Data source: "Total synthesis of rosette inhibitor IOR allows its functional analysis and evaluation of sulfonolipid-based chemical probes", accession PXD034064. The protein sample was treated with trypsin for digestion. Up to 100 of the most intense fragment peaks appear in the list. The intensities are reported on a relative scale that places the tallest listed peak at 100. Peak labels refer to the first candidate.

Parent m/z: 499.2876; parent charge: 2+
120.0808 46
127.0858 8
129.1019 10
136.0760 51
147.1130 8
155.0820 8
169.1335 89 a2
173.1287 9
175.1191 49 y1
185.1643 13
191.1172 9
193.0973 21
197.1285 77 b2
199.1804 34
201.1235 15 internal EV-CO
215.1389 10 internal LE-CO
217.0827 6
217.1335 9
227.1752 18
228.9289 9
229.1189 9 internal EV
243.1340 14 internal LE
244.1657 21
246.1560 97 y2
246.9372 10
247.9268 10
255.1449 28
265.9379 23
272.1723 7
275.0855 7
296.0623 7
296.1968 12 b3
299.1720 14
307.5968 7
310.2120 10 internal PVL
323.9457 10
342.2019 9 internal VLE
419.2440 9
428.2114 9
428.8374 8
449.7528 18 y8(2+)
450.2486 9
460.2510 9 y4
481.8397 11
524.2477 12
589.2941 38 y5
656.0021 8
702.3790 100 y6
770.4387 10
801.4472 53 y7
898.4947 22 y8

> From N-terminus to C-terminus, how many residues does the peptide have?
A total of 9 residues.

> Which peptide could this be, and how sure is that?
VPVLEVDAR
Certainty: firm